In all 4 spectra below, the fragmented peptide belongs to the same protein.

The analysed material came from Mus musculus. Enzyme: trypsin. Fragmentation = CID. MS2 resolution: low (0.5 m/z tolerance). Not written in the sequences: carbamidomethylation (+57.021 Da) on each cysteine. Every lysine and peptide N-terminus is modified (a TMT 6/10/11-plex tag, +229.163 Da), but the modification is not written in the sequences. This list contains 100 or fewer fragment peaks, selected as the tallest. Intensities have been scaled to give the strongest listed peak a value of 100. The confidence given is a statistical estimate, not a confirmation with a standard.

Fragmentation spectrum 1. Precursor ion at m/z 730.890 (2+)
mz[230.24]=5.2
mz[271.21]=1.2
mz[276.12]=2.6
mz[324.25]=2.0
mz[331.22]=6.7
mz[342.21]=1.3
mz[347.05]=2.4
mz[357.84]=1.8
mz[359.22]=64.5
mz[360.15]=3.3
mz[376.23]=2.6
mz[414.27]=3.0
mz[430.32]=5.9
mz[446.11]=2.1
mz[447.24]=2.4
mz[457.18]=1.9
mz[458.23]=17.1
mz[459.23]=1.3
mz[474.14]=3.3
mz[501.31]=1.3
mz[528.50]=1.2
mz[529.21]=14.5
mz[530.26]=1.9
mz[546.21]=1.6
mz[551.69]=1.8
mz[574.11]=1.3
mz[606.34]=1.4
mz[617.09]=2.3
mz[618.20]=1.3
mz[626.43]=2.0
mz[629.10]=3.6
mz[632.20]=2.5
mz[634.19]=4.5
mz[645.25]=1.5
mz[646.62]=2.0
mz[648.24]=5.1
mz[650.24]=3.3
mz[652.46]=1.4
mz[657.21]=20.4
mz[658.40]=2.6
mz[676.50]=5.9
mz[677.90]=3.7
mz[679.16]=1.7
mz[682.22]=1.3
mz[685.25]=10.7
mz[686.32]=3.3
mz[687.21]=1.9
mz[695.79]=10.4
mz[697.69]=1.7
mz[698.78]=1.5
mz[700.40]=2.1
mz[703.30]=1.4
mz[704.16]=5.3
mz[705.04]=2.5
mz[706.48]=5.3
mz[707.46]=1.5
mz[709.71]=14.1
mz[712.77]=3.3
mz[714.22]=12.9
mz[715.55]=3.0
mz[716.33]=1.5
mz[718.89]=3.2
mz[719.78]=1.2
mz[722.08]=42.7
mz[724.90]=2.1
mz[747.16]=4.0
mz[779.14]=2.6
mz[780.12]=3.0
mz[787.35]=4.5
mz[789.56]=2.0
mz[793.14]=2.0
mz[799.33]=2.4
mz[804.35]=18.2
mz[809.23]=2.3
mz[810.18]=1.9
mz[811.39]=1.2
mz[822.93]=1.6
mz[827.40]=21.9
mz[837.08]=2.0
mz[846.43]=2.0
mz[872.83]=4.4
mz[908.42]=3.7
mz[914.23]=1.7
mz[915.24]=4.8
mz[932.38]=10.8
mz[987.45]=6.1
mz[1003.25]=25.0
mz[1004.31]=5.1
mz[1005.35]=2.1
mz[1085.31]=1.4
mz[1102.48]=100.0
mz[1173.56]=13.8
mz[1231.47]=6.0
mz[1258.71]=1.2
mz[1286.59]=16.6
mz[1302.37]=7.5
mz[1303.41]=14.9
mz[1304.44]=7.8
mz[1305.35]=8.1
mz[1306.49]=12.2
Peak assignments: y3 = 359.22 | y4 = 474.14 | y5 = 634.19 | y7 = 804.35 | y8 = 932.38 | y9 = 1003.25 | y10 = 1102.48 | b2 = 458.23 | b3 = 529.21 | b4 = 657.21 | b5 = 714.22 | b6 = 827.40 | b7 = 987.45 | b9 = 1173.56 | b10 = 1286.59 | y7-NH3 = 787.35 | a1 = 331.22 | a2 = 430.32 | p-H2O(2+) = 722.08 | y3+i = 360.15 | b2+i = 459.23 | b3+i = 530.26 | b4+i = 658.40 | y9+i = 1004.31
Assignment: EVAQGLCDAIR
Probability correct: 0.99
Close rivals: n/a

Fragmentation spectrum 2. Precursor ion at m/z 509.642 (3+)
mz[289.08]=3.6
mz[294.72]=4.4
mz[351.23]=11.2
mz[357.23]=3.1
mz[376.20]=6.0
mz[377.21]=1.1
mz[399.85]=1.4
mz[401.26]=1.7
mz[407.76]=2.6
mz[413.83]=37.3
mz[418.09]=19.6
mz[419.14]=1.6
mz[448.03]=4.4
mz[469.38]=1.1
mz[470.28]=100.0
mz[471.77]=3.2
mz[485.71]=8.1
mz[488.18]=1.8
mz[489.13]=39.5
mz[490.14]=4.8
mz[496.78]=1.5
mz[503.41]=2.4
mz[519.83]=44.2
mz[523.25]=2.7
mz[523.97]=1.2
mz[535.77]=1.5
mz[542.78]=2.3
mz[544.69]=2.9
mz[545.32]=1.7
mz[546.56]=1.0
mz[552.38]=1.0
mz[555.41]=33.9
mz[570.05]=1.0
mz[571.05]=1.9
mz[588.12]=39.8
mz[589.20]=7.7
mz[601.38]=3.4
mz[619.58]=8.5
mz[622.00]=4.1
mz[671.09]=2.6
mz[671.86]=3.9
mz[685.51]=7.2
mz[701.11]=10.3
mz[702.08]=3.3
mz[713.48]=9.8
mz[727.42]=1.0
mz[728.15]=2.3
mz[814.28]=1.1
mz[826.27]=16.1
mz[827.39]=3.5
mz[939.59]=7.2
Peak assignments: y2 = 289.08 | y3 = 418.09 | y4 = 489.13 | y5 = 588.12 | y5(2+) = 294.72 | y6 = 701.11 | y6(2+) = 351.23 | y7(2+) = 407.76 | y8(2+) = 471.77 | b4 = 713.48 | b5 = 826.27 | b5(2+) = 413.83 | b6 = 939.59 | b6(2+) = 470.28 | b7(2+) = 519.83 | b8(2+) = 555.41 | b9(2+) = 619.58 | y3+i = 419.14 | y4+i = 490.14 | y5+i = 589.20 | y6+i = 702.08 | b5+i = 827.39
Assignment: LLEQILVAENR
Probability correct: 0.99
Close rivals: n/a

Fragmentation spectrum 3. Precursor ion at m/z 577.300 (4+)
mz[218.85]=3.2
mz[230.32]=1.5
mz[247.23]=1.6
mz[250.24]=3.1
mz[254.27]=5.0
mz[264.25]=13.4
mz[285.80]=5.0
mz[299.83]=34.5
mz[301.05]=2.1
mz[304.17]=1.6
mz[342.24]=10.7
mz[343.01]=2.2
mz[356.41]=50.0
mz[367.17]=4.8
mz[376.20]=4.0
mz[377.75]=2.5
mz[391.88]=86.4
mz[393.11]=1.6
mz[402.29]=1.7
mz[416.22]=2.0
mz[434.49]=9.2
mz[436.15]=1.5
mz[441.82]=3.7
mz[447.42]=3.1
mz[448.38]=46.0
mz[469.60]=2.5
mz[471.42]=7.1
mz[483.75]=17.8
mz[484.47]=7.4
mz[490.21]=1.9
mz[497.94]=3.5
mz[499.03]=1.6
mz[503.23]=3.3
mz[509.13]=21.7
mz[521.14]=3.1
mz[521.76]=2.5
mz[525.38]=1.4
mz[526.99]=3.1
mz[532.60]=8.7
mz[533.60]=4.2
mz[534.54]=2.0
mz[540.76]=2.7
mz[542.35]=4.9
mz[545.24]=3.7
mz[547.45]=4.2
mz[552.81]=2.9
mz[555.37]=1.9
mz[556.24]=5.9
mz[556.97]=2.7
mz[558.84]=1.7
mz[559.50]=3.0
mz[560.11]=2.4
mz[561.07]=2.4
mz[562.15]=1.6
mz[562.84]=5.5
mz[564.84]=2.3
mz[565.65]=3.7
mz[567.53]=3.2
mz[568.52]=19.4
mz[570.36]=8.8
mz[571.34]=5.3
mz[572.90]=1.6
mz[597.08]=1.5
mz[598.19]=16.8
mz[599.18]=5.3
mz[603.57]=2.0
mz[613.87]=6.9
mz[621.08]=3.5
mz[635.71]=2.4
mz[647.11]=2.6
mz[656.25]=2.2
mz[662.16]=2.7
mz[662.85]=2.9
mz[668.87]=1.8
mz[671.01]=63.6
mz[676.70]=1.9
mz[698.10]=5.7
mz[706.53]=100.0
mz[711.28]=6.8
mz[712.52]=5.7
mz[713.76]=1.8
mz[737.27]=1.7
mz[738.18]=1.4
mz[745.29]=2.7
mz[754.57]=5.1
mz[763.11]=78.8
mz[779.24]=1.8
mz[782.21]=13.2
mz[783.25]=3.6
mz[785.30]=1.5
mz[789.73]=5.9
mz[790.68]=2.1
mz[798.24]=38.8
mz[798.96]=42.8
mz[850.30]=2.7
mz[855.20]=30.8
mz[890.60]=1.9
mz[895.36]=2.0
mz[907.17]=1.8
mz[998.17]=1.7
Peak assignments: y4 = 503.23 | y7 = 745.29 | y11(2+) = 613.87 | y12(2+) = 671.01 | y13(2+) = 706.53 | y14(2+) = 763.11 | y15(2+) = 798.24 | y15(3+) = 532.60 | y16(2+) = 855.20 | b1 = 367.17 | b2(2+) = 264.25 | b3 = 598.19 | b3(2+) = 299.83 | b4 = 711.28 | b5 = 782.21 | b5(2+) = 391.88 | b6(2+) = 448.38 | b7(2+) = 483.75 | y10(3+) or b4(2+) = 356.41 | b2-H2O or y14(3+) = 509.13 | y16(3+) or a3 = 570.36 | b3+i = 599.18 | b5+i = 783.25
Assignment: HCALALANCALHGGQTVQR
Probability correct: 0.99
Close rivals: n/a

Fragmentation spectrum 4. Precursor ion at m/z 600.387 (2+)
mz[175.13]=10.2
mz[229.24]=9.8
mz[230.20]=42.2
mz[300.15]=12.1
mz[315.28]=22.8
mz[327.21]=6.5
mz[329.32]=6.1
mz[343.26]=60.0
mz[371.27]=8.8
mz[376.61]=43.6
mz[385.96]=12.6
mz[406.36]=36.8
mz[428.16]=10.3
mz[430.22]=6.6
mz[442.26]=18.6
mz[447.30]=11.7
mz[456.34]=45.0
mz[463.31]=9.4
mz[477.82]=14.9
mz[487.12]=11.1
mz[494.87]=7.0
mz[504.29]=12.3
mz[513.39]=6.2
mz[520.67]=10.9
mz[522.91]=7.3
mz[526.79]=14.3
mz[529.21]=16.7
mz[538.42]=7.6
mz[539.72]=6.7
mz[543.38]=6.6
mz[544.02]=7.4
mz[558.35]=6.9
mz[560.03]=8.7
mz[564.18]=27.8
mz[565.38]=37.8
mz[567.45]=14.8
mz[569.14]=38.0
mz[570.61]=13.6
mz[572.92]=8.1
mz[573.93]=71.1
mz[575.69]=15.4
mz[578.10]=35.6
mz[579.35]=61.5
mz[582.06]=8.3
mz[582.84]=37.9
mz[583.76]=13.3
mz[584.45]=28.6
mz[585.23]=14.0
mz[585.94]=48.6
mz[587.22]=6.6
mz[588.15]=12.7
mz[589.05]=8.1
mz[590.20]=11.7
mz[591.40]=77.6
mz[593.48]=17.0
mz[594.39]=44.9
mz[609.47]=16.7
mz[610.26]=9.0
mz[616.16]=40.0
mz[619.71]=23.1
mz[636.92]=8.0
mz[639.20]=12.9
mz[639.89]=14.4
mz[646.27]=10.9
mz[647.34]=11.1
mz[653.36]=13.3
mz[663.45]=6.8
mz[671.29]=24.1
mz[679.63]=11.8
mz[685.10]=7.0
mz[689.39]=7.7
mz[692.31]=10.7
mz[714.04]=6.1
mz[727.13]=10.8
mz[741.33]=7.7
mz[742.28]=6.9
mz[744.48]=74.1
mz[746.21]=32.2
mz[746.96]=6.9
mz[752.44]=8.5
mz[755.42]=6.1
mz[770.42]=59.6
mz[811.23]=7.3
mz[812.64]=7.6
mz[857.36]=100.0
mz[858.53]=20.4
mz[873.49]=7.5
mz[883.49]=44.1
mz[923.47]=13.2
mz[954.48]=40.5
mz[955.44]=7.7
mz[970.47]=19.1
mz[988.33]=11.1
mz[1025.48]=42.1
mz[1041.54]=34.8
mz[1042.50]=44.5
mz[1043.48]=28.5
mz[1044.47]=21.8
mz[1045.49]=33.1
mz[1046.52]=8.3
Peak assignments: y1 = 175.13 | y4 = 430.22 | y5 = 529.21 | y6 = 616.16 | y7 = 744.48 | y8 = 857.36 | b1 = 343.26 | b2 = 456.34 | b3 = 584.45 | b4 = 671.29 | b5 = 770.42 | b6 = 883.49 | b7 = 954.48 | b8 = 1025.48 | b4-H2O = 653.36 | b5-H2O = 752.44 | a1 = 315.28 | a2 = 428.16 | p-H2O(2+) = 591.40 | y8+i = 858.53 | b7+i = 955.44
Assignment: LIQSVIAAR
Probability correct: 0.99
Close rivals: n/a

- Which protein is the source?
  NAD(+) hydrolase SARM1 (Sarm1, Q6PDS3).

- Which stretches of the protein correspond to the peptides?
  EVAQGLCDAIR (111-121), LLEQILVAENR (147-157), HCALALANCALHGGQTVQR (225-243), LIQSVIAAR (607-615).

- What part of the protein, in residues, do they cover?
  The covered part amounts to 50 of 724 residues (7%).